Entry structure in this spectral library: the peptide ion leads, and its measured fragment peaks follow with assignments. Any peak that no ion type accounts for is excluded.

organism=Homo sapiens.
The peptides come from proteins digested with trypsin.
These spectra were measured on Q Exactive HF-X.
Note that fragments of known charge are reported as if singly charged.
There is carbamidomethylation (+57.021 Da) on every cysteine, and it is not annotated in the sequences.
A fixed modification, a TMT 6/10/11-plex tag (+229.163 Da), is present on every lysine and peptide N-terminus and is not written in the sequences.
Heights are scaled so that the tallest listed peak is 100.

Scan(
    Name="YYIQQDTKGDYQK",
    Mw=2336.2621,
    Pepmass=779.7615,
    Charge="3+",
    m_z=np.array([2337.271, 230.170, 1297.752, 393.233, 556.297, 667.398, 1670.880, 376.275, 1040.524, 669.380, 365.238, 839.446, 1945.045, 797.439, 1781.980, 528.302, 1668.896, 504.334, 1412.777, 1961.997, 1540.837, 1498.832, 136.076, 1196.703, 631.361, 1651.872, 925.496, 641.386, 1470.837, 782.424, 1523.812, 1833.941]),
    rel=np.array([100, 60, 30, 22, 21, 18, 16, 13, 12, 11, 10, 9, 9, 6, 6, 5, 5, 5, 5, 4, 4, 4, 4, 3, 3, 3, 3, 3, 2, 2, 2, 2]),
    ann=["p+", "tag ion", "y7+", "b1+", "b2+", "y3+", "b10+", "y1+", "b6+", "b3+", "a1+", "y5+", "y12+", "b4+", "y11+", "a2+", "y10+", "y2+", "y8+", "b12+", "y9+", "b8+", "immonium Y", "y6+", "internal DTKG", "y10-NH3+", "b5+", "a3+", "a8+", "y4+", "y9-NH3+", "b11+"]
)
Probability correct: 99%

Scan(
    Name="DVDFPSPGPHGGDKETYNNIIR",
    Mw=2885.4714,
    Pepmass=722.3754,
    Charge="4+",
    m_z=np.array([559.293, 1997.042, 1608.855, 230.170, 706.361, 1745.914, 110.071, 1899.990, 1842.968, 1379.786, 175.119, 120.081, 890.445, 2084.073, 136.076, 1551.831, 678.365, 2486.182, 345.198, 235.119, 876.464, 862.449, 1979.022, 207.124, 803.412, 155.081, 444.266, 1044.521]),
    rel=np.array([100, 94, 90, 83, 77, 63, 55, 48, 37, 35, 32, 29, 28, 17, 15, 15, 13, 13, 13, 12, 11, 11, 8, 8, 8, 8, 7, 7]),
    ann=["b3+", "y16+", "y12+", "tag ion", "b4+", "y13+", "immonium H", "y15+", "y14+", "y9+", "y1+", "immonium F", "b6+", "y17+", "immonium Y", "y11+", "a4+", "b19+", "b1+", "internal PH", "y7-NH3+", "a6+", "y16-H2O+", "internal PH-CO", "b5+", "internal PG", "b2+", "b8+"]
)
Probability correct: 99%